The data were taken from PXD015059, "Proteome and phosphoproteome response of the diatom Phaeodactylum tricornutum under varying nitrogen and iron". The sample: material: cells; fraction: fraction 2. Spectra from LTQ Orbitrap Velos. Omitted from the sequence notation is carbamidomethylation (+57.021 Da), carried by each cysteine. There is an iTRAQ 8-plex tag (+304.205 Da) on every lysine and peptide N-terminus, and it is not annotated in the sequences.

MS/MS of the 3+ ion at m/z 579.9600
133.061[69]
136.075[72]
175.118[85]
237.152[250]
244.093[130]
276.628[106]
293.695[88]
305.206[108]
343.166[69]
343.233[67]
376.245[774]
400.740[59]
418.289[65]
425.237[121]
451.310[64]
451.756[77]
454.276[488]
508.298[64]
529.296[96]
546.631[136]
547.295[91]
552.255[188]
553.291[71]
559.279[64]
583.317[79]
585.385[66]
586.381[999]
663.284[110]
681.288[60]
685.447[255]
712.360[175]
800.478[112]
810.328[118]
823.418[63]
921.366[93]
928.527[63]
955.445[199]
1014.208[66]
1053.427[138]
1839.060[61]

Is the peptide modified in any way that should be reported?
Yes, the peptide is modified: phosphorylation on S10.

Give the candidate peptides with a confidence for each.
1. APLVDQEEPS(+79.97)LR (0.99)

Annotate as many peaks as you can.
586.381 -> b3 | 376.245 -> b1 | 454.276 -> y4-H3PO4 | 685.447 -> b4 | 955.445 -> y8-H3PO4 | 552.255 -> y4 | 712.360 -> y6-H3PO4 | 1053.427 -> y8 | 244.093 -> internal DQ | 425.237 -> internal PLVD | 810.328 -> y6 | 800.478 -> b5 | 663.284 -> y5-H2O | 305.206 -> intact tag | 276.628 -> y4++ | 921.366 -> y7-NH3 | 547.295 -> parent-H3PO4+++ | 175.118 -> y1 | 583.317 -> y5-H3PO4 | 553.291 -> internal PLVDQ | 928.527 -> b6 | 681.288 -> y5

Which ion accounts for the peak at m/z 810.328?
m/z 810.328 = y6; the last 6 residues (EEPSLR), charge 1+.

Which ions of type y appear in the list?
y1, y4, y5, y6 and y8.